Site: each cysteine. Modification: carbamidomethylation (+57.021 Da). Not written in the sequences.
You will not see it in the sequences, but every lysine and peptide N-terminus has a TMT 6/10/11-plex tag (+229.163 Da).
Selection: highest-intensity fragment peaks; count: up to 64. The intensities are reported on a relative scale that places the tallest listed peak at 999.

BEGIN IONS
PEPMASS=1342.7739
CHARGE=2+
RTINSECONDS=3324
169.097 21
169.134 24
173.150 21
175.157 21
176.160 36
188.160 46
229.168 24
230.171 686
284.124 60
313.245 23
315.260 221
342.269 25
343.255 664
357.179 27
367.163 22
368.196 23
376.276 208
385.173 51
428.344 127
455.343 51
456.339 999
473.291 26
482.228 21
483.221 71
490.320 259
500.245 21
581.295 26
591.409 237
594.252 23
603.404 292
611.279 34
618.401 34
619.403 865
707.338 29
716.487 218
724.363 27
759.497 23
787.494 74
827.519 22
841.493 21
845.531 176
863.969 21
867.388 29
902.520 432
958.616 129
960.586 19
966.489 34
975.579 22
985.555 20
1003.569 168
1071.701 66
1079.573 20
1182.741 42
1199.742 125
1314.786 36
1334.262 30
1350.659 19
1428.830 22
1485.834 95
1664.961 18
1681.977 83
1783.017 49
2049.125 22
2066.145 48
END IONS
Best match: LLYPADTPVGNDQLLEILNK (confident)
Modified residues: only the fixed ones; Precursor mass error: +4.9 ppm; Explained intensity: 89%; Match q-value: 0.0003; Protein match: Periostin (POSTN, Q15063); Location: 627-646; Species: Homo sapiens; Measured neutral mass: 2683.533 Da
Fragment annotation: 456.34 b2 | 619.40 b3 | 230.17 whole tag | 343.26 b1 | 902.52 b6 | 603.40 y3 | 490.32 y2 | 591.41 a3 | 315.26 a1 | 716.49 y4 | 376.28 y1 | 845.53 y5 | 1003.57 b7 | 958.62 y6 | 428.34 a2 | 1681.98 y13 | 787.49 b5 | 483.22 int(PVGND) | 1071.70 y7 | 284.12 int(PAD) | 385.17 int(PADT) | 1783.02 y14 | 2066.15 y17 | 1182.74 y8-17 | 1314.79 y9 | 611.28 int(PVGNDQ) | 1334.26 prec-17^2+ | 357.18 int(DQL) | 581.30 int(PADTPV) | 473.29 y2-17 | 368.20 int(PVGN) | 759.50 a5 | 1428.83 y10 | 827.52 y5-18 | 2049.13 y17-17 | 975.58 a7 | 841.49 y13^2+ | 169.10 int(PA) | 482.23 int(PADTP) | 985.56 b7-18

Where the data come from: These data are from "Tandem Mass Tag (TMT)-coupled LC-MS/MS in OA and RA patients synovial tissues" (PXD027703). Source organism: Homo sapiens. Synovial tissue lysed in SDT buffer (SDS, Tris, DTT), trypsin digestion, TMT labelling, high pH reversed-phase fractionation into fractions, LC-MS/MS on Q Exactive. The proteins were cleaved with trypsin. The instrument in this experiment was Q Exactive; ions were fragmented by HCD.